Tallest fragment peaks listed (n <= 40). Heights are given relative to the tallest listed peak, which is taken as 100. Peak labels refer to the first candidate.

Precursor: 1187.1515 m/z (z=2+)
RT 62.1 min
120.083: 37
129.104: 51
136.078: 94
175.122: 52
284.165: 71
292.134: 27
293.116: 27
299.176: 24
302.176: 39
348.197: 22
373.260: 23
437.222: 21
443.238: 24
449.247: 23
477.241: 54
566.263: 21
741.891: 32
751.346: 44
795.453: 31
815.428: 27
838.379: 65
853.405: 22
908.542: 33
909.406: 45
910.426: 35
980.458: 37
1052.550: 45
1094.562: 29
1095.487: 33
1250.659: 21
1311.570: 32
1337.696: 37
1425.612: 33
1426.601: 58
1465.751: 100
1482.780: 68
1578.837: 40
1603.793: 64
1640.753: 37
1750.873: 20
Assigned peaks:
- 1465.75: y15
- 175.12: y1
- 1578.84: y16
- 1337.70: y13
- 120.08: Imm-F
- 908.54: b8
- 795.45: b7
- 1094.56: y10
- 443.24: int PTML
- 373.26: y3
- 1250.66: y12
Leading candidate: [Gln->pyro-Glu]-QLKPTMLIGASGVTGAFTEDVVR [strong]
Mods: cyclisation to pyroglutamate on the N-terminus
Theoretical neutral mass: 2372.2410 Da
Bond coverage: 7 of 22
Observed mass: 2372.288 Da
Order taken from the database: Q1-L7, G9-A10, G12-V13, T14-D20

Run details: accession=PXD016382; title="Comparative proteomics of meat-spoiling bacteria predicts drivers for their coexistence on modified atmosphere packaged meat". The sample: material: bacterial cells; medium: meat simulation medium; time: exponential growth phase. The proteins underwent trypsin digestion. Mass spectrometer: Q Exactive HF-X. Fragmentation method: HCD.